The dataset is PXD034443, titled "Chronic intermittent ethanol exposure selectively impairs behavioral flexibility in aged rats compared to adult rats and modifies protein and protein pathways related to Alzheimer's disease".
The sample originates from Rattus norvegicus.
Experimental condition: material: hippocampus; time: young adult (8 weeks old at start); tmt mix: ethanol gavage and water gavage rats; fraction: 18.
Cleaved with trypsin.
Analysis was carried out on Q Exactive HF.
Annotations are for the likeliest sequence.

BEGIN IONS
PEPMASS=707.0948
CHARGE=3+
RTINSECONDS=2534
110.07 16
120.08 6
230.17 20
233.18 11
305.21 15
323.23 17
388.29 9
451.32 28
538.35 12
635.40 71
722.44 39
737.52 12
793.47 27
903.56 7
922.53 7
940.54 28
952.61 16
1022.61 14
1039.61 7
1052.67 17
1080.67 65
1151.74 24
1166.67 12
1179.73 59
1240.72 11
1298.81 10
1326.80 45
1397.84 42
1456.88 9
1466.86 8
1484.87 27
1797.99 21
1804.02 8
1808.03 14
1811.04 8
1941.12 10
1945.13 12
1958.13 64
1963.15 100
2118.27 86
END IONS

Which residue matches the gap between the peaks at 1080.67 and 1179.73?
Observed difference: 99.06. Matching residue: valine (V). Residue mass: 99.07.

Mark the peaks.
y1 +K[+304.2071] = 451.32, y2 +S = 538.35, y3 +P = 635.40, y4 +S = 722.44, y5 +A = 793.47, y6 +F = 940.54, y7 +V = 1039.61, b1 +[+304.2071]-K[+304.2071] = 737.52, b3 +SQ = 952.61, b4 +Q = 1080.67, b5 +V = 1179.73, b6 +F = 1326.80, b7 +A = 1397.84, b8 +S = 1484.87, y6-H2O = 922.53, b8-H2O = 1466.86, a4 = 1052.67, a5 = 1151.74, a6 = 1298.81, a8 = 1456.88, imm. F = 120.08, intact tag = 305.21

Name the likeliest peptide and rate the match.
- [+304.2071]-K[+304.2071]SQQVFASPSK[+304.2071], almost certain

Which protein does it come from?
Uncharacterized protein KIAA0930 homolog (Q4G008), residues 137 to 147; number of other genes with the same peptide: 1.

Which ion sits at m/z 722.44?
The peak at m/z 722.44 is assigned to y4, which represents the last 4 residues (SPSK), charge 1+.

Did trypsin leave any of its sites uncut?
Yes; the enzyme missed 1, after K1.